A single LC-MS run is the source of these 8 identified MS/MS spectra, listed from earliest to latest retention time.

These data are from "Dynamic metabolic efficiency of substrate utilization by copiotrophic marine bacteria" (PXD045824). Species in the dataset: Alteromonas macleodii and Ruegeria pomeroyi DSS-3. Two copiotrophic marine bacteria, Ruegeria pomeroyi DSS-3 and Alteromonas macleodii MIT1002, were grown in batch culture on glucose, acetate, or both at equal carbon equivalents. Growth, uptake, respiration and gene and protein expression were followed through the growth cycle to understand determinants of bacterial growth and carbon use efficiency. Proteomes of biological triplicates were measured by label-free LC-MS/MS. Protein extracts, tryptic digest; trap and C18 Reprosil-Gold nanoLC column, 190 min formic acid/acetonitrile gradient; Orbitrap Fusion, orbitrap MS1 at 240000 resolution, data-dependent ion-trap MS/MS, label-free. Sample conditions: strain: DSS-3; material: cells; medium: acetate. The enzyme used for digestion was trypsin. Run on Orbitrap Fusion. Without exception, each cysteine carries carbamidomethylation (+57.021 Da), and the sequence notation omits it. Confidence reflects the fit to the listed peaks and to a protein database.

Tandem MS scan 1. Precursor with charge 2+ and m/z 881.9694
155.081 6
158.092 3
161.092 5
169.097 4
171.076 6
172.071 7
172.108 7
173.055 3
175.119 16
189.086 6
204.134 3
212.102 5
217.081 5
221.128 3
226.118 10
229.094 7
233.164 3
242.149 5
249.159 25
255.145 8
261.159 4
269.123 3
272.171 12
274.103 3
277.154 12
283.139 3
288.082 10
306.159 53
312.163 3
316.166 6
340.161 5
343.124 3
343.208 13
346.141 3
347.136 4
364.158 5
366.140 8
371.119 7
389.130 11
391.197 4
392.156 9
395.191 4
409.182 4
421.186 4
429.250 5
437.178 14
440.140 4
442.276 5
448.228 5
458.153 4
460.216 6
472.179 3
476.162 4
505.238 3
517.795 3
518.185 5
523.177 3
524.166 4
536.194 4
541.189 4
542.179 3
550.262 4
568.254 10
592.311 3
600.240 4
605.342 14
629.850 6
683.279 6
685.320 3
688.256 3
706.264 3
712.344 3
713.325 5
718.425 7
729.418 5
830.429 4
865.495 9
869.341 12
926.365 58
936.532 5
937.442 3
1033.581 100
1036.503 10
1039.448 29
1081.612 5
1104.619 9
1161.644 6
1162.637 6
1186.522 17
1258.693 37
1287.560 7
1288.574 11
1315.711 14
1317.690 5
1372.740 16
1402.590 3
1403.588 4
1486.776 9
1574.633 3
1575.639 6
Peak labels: {"y1 +R": 175.119, "y2 +P": 272.171, "y3 +A": 343.208, "y4 +V": 442.276, "y5 +Y": 605.342, "y6 +I": 718.425, "y7 +F": 865.495, "y8 +A": 936.532, "y9 +P": 1033.581, "y10 +A": 1104.619, "y11 +G": 1161.644, "y12 +P": 1258.693, "y12++": 629.850, "y13 +G": 1315.711, "y14 +G": 1372.740, "y15 +N": 1486.776, "b2 +YL": 277.154, "b3 +N": 391.197, "b5 +GG": 505.238, "y1-NH3": 158.092, "y2-NH3": 255.145, "b8-H2O": 712.344, "b8-NH3": 713.325, "a2": 249.159, "GGP internal": 212.102, "PGA internal": 226.118, "NGG internal": 229.094, "GGPG internal": 269.123, "GPGA internal": 283.139, "PAF internal": 316.166, "PAFI internal": 429.250, "PAFIY internal": 592.311}
Ranking:
* YLNGGPGAPAFIYVAPR: secure, 99%
Calculated mass: 1761.9202 Da
Matched intensity: 44%
Precursor neutral mass: 1761.924 Da

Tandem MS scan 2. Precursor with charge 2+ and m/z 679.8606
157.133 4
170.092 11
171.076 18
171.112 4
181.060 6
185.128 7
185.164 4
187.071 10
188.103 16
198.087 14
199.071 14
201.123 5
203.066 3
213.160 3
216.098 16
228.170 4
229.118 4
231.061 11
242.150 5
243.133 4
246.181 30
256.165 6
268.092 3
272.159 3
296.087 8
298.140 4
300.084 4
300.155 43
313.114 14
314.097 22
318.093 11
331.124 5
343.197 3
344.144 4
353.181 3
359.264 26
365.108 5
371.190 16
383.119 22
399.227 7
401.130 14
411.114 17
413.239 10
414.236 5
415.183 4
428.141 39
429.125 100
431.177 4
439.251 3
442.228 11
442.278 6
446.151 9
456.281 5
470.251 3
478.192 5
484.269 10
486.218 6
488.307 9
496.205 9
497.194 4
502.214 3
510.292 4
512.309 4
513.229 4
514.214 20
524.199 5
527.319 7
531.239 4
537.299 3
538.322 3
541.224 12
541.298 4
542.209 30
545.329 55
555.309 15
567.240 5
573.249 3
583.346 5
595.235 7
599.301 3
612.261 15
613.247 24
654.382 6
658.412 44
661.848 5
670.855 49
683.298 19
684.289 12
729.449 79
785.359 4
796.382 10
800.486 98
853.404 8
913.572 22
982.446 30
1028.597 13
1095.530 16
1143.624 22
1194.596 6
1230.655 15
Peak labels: {"y2 +VK": 246.181, "y3 +L": 359.264, "y4 +E": 488.307, "y5 +G": 545.329, "y6 +L": 658.412, "y7 +A": 729.449, "y8 +A": 800.486, "y9 +L": 913.572, "y10 +D": 1028.597, "y11 +D": 1143.624, "y12 +S": 1230.655, "b2 +QS": 216.098, "b3 +D": 331.124, "b4 +D": 446.151, "y2-H2O": 228.170, "y5-H2O": 527.319, "b2-H2O": 198.087, "b2-NH3": 199.071, "b3-H2O": 313.114, "b3-NH3": 314.097, "b4-H2O": 428.141, "b4-NH3": 429.125, "b5-H2O": 541.224, "b5-NH3": 542.209, "b6-H2O": 612.261, "b6-NH3": 613.247, "b7-H2O": 683.298, "b7-NH3": 684.289, "b8-H2O": 796.382, "b9-H2O": 853.404, "b10-H2O": 982.446, "b11-H2O": 1095.530, "b12-H2O": 1194.596, "a2": 188.103, "precursor-H2O++": 670.855, "LA-CO internal": 157.133, "LG internal": 171.112, "LA internal": 185.128, "LV-CO internal": 185.164, "GE internal": 187.071, "DL-CO internal": 201.123, "SD internal": 203.066, "LV internal": 213.160, "DL internal": 229.118, "DD internal": 231.061, "ALG internal": 242.150, "EL internal": 243.133, "LAA internal": 256.165, "SDD-H2O internal": 300.084, "DLA internal": 300.155, "SDD internal": 318.093, "DDL internal": 344.144, "DLAA internal": 371.190, "LGEL internal": 413.239, "DDLA internal": 415.183, "SDDL internal": 431.177}
Ranking:
* QSDDLAALGELVK: secure, 99%
Calculated mass: 1357.7089 Da
Matched intensity: 78%
Precursor neutral mass: 1357.707 Da

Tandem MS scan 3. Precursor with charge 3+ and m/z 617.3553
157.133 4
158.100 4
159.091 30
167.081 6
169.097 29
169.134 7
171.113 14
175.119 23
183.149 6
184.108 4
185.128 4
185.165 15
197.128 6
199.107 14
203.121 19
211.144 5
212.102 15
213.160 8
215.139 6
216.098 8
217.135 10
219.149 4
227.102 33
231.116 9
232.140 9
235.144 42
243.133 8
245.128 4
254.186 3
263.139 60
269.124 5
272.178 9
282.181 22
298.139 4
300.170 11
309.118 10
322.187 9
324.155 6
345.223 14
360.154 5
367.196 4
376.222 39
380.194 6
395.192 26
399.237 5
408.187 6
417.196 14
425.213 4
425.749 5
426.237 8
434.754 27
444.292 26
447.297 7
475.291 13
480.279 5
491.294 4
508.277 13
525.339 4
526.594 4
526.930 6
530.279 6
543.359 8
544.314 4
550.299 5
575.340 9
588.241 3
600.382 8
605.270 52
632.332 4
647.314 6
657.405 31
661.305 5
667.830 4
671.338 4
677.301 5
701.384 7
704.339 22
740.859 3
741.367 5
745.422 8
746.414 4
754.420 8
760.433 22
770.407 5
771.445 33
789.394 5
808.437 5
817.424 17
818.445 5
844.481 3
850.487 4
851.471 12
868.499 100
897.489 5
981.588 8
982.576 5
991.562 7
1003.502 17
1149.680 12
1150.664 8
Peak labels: {"y1 +R": 175.119, "y2 +G": 232.140, "y3 +I": 345.223, "y4 +V": 444.292, "y5 +V": 543.359, "y6 +G": 600.382, "y7 +G": 657.405, "y8 +N": 771.445, "y9 +P": 868.499, "y9++": 434.754, "y10 +L": 981.588, "y10++": 491.294, "y12 +PA": 1149.680, "y12++": 575.340, "b2 +YV": 263.139, "b3 +L": 376.222, "b4 +V": 475.291, "b6 +PE": 701.384, "y8-NH3": 754.420, "y9-NH3++": 426.237, "b2-H2O": 245.128, "b8-H2O": 851.471, "a2": 235.144, "a4": 447.297, "AL-CO internal": 157.133, "PA internal": 169.097, "VP-CO internal": 169.134, "IG internal": 171.113, "LP-CO internal": 183.149, "PN-CO internal": 184.108, "AL internal": 185.128, "VL-CO internal": 185.165, "VP internal": 197.128, "PE-CO internal": 199.107, "LP internal": 211.144, "PN internal": 212.102, "VL internal": 213.160, "PE internal": 227.102, "PNG internal": 269.124, "PAL internal": 282.181, "EPA internal": 298.139, "PEP internal": 324.155, "PEPA internal": 395.192, "PNGGV internal": 425.213, "PEPAL internal": 508.277, "PALPNG internal": 550.299}
Ranking:
* YVLVPEPALPNGGVVIGR: secure, 99%
Calculated mass: 1849.0462 Da
Matched intensity: 63%
Precursor neutral mass: 1849.044 Da

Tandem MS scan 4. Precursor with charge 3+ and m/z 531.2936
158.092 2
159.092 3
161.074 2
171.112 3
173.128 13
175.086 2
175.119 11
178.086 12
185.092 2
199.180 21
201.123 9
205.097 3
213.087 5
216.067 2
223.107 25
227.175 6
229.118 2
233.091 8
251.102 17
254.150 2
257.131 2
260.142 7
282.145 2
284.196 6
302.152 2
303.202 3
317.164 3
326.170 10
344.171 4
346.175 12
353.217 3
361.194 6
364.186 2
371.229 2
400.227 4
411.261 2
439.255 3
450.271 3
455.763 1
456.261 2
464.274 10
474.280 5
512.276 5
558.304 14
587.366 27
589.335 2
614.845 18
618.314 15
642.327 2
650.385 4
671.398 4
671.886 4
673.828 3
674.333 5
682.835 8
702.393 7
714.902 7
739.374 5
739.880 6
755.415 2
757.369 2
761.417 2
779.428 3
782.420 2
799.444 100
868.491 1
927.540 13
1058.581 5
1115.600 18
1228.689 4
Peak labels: {"y1 +R": 175.119, "y2 +W": 361.194, "y3 +I": 474.280, "y4 +L": 587.366, "y5 +D": 702.393, "y6 +P": 799.444, "y6++": 400.227, "y7 +K": 927.540, "y7++": 464.274, "y8 +M": 1058.581, "y9 +G": 1115.600, "y9++": 558.304, "y10 +I": 1228.689, "y10++": 614.845, "y12++ +SI": 714.902, "b2 +YS": 251.102, "b3 +I": 364.186, "y1-NH3": 158.092, "y2-NH3": 344.171, "y6-NH3": 782.420, "y7-NH3++": 455.763, "b2-H2O": 233.091, "b3-H2O": 346.175, "a2": 223.107, "IG internal": 171.112, "SI-CO internal": 173.128, "PD-CO internal": 185.092, "II-CO internal": 199.180, "SI internal": 201.123, "PD internal": 213.087, "II internal": 227.175, "DL internal": 229.118, "MK internal": 260.142, "IIG internal": 284.196, "IGM internal": 302.152, "GMK internal": 317.164, "PDL internal": 326.170, "SIIG internal": 371.229, "PDLI internal": 439.255, "immonium W": 159.092}
Ranking:
* YSIIGMKPDLIWR: secure, 99%
Calculated mass: 1590.8592 Da
Matched intensity: 79%
Precursor neutral mass: 1590.859 Da

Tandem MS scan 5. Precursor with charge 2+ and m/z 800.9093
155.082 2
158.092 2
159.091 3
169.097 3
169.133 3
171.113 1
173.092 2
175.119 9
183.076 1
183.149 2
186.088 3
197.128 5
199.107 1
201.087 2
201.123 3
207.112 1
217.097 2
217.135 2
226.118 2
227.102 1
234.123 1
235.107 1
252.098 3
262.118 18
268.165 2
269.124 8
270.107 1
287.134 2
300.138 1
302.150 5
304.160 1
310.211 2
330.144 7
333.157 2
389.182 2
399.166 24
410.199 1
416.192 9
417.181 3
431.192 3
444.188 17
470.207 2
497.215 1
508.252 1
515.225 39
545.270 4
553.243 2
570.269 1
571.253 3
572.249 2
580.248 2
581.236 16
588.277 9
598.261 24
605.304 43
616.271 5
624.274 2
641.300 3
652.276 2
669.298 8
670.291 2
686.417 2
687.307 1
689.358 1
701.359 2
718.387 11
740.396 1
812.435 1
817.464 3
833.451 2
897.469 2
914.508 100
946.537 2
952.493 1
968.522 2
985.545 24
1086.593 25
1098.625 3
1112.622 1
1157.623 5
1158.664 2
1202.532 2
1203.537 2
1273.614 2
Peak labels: {"y1 +R": 175.119, "y2 +E": 304.160, "y4 +GF": 508.252, "y5 +P": 605.304, "y6 +L": 718.387, "y7 +V": 817.464, "y8 +P": 914.508, "y9 +A": 985.545, "y10 +T": 1086.593, "y11 +A": 1157.623, "b2 +(-17.03)-QA": 183.076, "b3 +F": 330.144, "b4 +N": 444.188, "b5 +A": 515.225, "b6 +T": 616.271, "b7 +A": 687.307, "y1-NH3": 158.092, "y2-NH3": 287.134, "y5-NH3": 588.277, "y6-NH3": 701.359, "y9-NH3": 968.522, "b5-H2O": 497.215, "b6-H2O": 598.261, "b7-H2O": 669.298, "a2": 155.082, "a3": 302.150, "a4": 416.192, "AP internal": 169.097, "PV-CO internal": 169.133, "AT internal": 173.092, "NA internal": 186.088, "PV internal": 197.128, "FN-CO internal": 234.123, "FN internal": 262.118, "APV internal": 268.165, "PVL internal": 310.211, "AFN internal": 333.157, "PGFE internal": 431.192}
Ranking:
* (-17.03)-QAFNATAPVLPGFER: secure, 99%
Calculated mass: 1599.8045 Da
Matched intensity: 76%
Precursor neutral mass: 1599.804 Da

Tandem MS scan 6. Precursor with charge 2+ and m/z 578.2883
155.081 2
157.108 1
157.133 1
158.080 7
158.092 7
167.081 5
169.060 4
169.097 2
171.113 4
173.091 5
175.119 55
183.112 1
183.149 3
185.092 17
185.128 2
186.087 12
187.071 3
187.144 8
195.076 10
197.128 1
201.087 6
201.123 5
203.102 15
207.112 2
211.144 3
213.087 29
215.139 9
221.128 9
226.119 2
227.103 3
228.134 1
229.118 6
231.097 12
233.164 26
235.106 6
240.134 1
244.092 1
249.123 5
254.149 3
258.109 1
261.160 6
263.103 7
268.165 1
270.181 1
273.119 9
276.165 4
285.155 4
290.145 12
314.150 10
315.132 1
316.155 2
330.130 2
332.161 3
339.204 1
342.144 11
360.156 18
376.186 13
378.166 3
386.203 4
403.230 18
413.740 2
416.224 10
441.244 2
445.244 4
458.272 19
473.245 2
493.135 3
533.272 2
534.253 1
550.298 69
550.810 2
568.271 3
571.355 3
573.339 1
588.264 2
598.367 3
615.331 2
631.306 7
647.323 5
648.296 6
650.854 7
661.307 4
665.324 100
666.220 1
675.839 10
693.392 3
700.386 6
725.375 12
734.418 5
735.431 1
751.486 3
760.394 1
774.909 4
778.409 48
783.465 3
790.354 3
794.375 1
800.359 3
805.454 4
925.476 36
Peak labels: {"y1 +R": 175.119, "y2 +D": 290.145, "y3 +I": 403.230, "y4 +F": 550.298, "y5 +D": 665.324, "y6 +L": 778.409, "y7 +F": 925.476, "b2 +ET": 231.097, "b3 +F": 378.166, "y1-H2O": 157.108, "y1-NH3": 158.092, "y2-NH3": 273.119, "y3-NH3": 386.203, "y4-NH3": 533.272, "y5-NH3": 648.296, "y6-H2O": 760.394, "b2-H2O": 213.087, "b3-H2O": 360.156, "b5-H2O": 588.264, "a2": 203.102, "LD-CO internal": 201.123, "TF-CO internal": 221.128, "LD internal": 229.118, "FL-CO internal": 233.164, "DF-CO internal": 235.106, "TF internal": 249.123, "FL internal": 261.160, "DF internal": 263.103, "FLD internal": 376.186}
Ranking:
* ETFLDFIDR: secure, 99%
Calculated mass: 1154.5608 Da
Matched intensity: 64%
Precursor neutral mass: 1154.562 Da

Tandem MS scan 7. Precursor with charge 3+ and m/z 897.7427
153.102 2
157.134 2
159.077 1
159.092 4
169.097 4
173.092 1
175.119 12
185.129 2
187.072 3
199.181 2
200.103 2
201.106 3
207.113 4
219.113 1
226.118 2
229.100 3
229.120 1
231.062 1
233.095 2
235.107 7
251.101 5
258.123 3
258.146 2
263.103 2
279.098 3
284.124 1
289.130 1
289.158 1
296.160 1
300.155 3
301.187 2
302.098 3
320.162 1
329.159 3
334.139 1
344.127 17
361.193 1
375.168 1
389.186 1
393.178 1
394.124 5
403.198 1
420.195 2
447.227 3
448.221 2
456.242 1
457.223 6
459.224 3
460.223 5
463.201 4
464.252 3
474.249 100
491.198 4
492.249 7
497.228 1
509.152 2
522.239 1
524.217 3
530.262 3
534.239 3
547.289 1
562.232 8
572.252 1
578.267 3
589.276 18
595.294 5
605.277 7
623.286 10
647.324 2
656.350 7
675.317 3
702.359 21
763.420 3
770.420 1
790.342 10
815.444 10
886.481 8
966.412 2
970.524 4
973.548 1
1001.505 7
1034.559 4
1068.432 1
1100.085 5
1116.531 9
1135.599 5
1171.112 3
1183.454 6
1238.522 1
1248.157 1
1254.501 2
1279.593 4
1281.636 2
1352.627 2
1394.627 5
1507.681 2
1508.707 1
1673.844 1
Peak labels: {"y1 +R": 175.119, "y4 +PAM": 474.249, "y5 +D": 589.276, "y6 +I": 702.359, "y7 +L": 815.444, "y8 +A": 886.481, "y9 +D": 1001.505, "y10 +D": 1116.531, "y11 +Y": 1279.593, "y12 +D": 1394.627, "b2 +YA": 235.107, "b5 +MTG": 524.217, "b6 +V": 623.286, "b9 +PMD": 966.412, "y2-NH3": 289.130, "y4-H2O": 456.242, "y4-NH3": 457.223, "y5-NH3": 572.252, "y9-H2O++": 492.249, "b6-H2O": 605.277, "a2": 207.113, "a6": 595.294, "AL-CO internal": 157.134, "TG internal": 159.077, "PA internal": 169.097, "AL internal": 185.129, "DA internal": 187.072, "PM-CO internal": 201.106, "FA internal": 219.113, "PM internal": 229.100, "LD internal": 229.120, "DD internal": 231.062, "MT internal": 233.095, "DY-CO internal": 251.101, "TGV internal": 258.146, "DF internal": 263.103, "DY internal": 279.098, "DPA internal": 284.124, "ALD internal": 300.155, "DDA internal": 302.098, "DFA internal": 334.139, "PMD internal": 344.127, "MTGV internal": 389.186, "DYD internal": 394.124, "DFAL internal": 447.227, "PMDF internal": 491.198, "DYDD internal": 509.152, "PMDFA internal": 562.232, "PMDFAL internal": 675.317}
Ranking:
* YAMTGVPMDFALDYDDALIDPAMR: secure, 99%
Calculated mass: 2690.2066 Da
Matched intensity: 73%
Precursor neutral mass: 2690.206 Da

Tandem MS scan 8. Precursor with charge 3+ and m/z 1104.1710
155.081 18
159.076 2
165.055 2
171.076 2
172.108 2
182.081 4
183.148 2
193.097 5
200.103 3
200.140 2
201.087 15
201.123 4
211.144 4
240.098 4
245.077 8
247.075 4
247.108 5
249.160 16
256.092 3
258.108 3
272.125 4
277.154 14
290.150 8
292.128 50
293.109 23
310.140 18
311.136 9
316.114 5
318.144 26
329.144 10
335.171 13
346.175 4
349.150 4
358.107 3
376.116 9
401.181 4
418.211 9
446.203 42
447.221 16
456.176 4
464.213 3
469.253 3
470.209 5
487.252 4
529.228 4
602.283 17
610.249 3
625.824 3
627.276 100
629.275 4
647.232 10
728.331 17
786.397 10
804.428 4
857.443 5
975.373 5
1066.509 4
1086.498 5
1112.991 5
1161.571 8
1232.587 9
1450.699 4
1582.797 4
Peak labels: {"y1 +Y": 182.081, "y2 +Q": 310.140, "y5 +PGY": 627.276, "y6 +T": 728.331, "y10": 1086.498, "b2 +YL": 277.154, "b9": 1066.509, "b13": 1450.699, "y2-H2O": 292.128, "y2-NH3": 293.109, "y3-NH3": 456.176, "y5-NH3": 610.249, "b3-H2O": 346.175, "b4-H2O": 447.221, "b7-H2O": 804.428, "b10-H2O": 1161.571, "a2": 249.160, "AAE internal": 272.125, "AEQ-H2O internal": 311.136, "DEA internal": 316.114, "PGY internal": 318.144, "AEQ internal": 329.144, "GYQ internal": 349.150, "EMD-H2O internal": 358.107, "EMD internal": 376.116, "PGYQ internal": 446.203, "PLFE internal": 487.252, "PLFED internal": 602.283}
Ranking:
* YLSTPLFEDIAAEMDEAEQALSASTPGYQY: probable, 90%
Calculated mass: 3309.4911 Da
Matched intensity: 69%
Precursor neutral mass: 3309.491 Da